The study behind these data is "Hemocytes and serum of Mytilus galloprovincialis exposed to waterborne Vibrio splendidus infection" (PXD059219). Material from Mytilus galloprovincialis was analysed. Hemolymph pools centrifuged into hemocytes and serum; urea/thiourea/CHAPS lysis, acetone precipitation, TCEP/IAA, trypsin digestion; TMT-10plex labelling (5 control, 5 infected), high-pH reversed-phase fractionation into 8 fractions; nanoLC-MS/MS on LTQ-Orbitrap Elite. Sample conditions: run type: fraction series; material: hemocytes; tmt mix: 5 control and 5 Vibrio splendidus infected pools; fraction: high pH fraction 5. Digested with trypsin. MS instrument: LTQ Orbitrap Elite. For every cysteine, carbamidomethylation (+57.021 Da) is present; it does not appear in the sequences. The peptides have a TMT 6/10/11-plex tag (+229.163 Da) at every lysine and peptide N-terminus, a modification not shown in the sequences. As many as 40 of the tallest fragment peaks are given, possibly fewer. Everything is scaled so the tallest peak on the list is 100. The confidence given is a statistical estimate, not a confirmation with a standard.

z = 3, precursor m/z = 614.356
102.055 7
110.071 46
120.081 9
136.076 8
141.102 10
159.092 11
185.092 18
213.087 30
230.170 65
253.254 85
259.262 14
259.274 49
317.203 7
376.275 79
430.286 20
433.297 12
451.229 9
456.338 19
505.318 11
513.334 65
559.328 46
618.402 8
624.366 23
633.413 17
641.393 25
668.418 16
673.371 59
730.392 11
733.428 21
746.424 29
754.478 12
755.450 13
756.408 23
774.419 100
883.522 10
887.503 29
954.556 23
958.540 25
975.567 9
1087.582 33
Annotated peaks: 376.275 (y1), 513.334 (y2), 641.393 (y3), 754.478 (y4), 883.522 (y5), 954.556 (y6), 317.203 (b1), 430.286 (b2), 559.328 (b3), 673.371 (b4), 774.419 (b5), 887.503 (b6), 958.540 (b7), 1087.582 (b8), 624.366 (y3-NH3), 756.408 (b5-H2O), 746.424 (a5), 102.055 (E immonium), 110.071 (H immonium), 230.170 (tag ion)
Potential peptides:
- SLENTIAELQHK [99%]
Elemental formula: C75[13C]8H139N19[15N]2O25; Calculated monoisotopic mass: 1840.0460 Da; Bonds covered: 11 of 11; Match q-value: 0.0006; Stretches of unproven order: none